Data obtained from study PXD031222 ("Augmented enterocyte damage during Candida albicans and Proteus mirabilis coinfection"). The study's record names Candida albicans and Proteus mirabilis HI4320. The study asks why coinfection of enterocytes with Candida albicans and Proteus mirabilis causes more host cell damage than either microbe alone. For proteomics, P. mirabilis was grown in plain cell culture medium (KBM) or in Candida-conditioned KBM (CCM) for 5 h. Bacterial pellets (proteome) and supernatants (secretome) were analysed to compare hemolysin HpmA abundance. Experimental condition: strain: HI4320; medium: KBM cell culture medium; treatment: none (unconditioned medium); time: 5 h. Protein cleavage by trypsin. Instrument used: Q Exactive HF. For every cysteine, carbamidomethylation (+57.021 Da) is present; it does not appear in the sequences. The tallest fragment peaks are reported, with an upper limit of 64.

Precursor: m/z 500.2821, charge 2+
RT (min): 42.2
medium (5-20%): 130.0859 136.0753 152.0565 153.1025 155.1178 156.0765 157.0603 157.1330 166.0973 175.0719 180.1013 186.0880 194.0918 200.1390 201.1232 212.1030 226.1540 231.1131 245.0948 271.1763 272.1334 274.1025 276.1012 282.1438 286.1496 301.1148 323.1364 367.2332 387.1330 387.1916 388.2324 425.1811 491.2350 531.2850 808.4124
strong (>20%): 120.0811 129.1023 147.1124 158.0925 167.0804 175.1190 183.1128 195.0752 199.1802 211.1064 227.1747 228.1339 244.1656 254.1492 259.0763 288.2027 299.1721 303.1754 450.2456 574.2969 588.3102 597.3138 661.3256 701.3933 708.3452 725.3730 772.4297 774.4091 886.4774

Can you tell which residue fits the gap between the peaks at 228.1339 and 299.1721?
It works out to 71.0382, which fits alanine (A) (residue mass 71.0371).

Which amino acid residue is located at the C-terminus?
R, that is, arginine.

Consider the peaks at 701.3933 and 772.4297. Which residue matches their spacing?
Observed 71.0364, residue mass 71.0371, matched to alanine (A).

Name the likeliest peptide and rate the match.
LNALGNELR, firm

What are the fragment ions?
y1	175.1190
y2	288.2027
y4	531.2850
y5	588.3102
y6	701.3933
y7	772.4297
y8	886.4774
b2	228.1339
b3	299.1721
y1-17	158.0925
b2-17	211.1064
b3-17	282.1438
b8-17	808.4124
a2	200.1390
a3	271.1763
internal GNE	301.1148
Likely interfering peptide: QM[Oxidation]QFFGAR (2+, m/z 500.74): b2 276.1012, y3 303.1754, y4 450.2456, y5 597.3138, y6 725.3730